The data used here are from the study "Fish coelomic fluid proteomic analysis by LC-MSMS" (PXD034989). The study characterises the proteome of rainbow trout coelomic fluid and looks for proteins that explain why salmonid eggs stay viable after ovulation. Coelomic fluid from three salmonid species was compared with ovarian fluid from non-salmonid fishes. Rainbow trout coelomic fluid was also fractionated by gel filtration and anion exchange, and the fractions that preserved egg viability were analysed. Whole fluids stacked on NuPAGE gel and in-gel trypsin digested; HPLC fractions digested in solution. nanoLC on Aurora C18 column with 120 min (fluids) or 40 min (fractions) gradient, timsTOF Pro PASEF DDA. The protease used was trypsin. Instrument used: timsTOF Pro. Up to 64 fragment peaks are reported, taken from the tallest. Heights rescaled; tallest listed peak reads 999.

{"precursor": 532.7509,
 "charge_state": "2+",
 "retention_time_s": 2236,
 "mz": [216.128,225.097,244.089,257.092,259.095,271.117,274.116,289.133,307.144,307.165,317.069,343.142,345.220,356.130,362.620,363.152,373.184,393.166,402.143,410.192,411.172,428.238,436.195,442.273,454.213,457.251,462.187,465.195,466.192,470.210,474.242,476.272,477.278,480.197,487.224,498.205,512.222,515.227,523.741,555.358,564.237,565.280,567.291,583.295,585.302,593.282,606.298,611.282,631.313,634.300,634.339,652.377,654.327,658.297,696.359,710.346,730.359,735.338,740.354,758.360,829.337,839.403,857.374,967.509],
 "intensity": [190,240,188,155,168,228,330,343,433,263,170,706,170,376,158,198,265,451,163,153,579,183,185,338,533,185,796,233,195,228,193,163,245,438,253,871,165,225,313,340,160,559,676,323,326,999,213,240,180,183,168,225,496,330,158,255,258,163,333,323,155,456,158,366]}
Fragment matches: y2 at 307.144, y3 at 454.213, y4 at 567.291, y5 at 654.327, b2 at 225.097, b3 at 411.172, b4 at 498.205, b5 at 611.282, b6 at 758.360, y2-H2O at 289.133, b3-H2O at 393.166, b4-H2O at 480.197, b5-H2O at 593.282, b6-H2O at 740.354, a4 at 470.210, a5 at 583.295, a6 at 730.359, precursor-H2O^2 at 523.741
Suggested sequence: HSWSLFC[Carbamidomethyl]K
Match confidence: 0.99
Modified residues: carbamidomethylation on C7 | Bond coverage: 5 of 7 | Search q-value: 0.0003 | Protein match: Mucin-22-like isoform X13 (LOC109087775, A0A9Q9WWI9) | Residues: 507-514